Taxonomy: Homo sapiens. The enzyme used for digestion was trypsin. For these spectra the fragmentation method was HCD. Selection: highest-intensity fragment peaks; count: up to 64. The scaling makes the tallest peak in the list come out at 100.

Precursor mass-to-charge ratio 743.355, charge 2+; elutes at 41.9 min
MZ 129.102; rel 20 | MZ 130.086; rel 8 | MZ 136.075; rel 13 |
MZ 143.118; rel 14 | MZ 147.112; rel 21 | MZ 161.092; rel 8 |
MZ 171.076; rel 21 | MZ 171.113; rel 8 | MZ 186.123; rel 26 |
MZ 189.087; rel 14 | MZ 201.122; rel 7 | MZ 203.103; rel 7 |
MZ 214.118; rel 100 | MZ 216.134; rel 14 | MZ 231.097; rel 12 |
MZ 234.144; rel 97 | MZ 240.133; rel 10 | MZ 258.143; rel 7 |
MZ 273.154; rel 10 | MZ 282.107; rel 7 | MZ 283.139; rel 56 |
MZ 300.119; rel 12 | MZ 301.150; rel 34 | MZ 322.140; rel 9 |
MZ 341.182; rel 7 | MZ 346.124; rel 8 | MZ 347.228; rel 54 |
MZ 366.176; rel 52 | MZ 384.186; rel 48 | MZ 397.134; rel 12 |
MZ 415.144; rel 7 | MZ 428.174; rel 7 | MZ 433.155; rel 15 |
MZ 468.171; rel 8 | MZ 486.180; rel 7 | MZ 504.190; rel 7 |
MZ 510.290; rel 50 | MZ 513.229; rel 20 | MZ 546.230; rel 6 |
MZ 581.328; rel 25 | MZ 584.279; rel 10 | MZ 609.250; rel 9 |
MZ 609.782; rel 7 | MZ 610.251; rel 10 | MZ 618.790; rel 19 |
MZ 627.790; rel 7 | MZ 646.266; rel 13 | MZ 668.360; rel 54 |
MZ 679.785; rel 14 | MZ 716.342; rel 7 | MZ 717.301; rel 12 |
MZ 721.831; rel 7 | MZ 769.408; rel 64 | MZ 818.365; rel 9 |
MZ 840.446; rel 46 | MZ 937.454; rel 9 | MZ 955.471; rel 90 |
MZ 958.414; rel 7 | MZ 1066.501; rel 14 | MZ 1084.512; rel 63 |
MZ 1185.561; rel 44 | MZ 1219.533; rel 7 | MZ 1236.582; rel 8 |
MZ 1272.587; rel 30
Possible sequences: {"[Carbamyl]-GLSTEDATSAYISK": "99%"}
PTMs: carbamylation on the N-terminus | Monoisotopic mass: 1484.6995 Da | Matched intensity: 81% | Taxon: Homo sapiens | Stretches of unproven order: G1-L2
Ion assignments: 129.102 -> y1-18; 130.086 -> y1-17; 136.075 -> imm Y; 147.112 -> y1; 161.092 -> int. ST-28; 171.076 -> int. ST-18; 186.123 -> a2; 189.087 -> int. ST; 201.122 -> int. LS; 203.103 -> int. TE-28; 214.118 -> b2; 216.134 -> y2-18; 231.097 -> int. TE; 234.144 -> y2; 273.154 -> a3; 283.139 -> b3-18; 301.150 -> b3; 322.140 -> int. SAY; 346.124 -> int. TED; 347.228 -> y3; 384.186 -> b4-18; 433.155 -> int. STED; 510.290 -> y4; 513.229 -> b5-18; 581.328 -> y5; 584.279 -> y11-18(2+); 627.790 -> y12-18(2+); 646.266 -> b6; 668.360 -> y6; 717.301 -> b7; 769.408 -> y7; 840.446 -> y8; 937.454 -> y9-18; 955.471 -> y9; 958.414 -> b10-18; 1066.501 -> y10-18; 1084.512 -> y10; 1185.561 -> y11; 1272.587 -> y12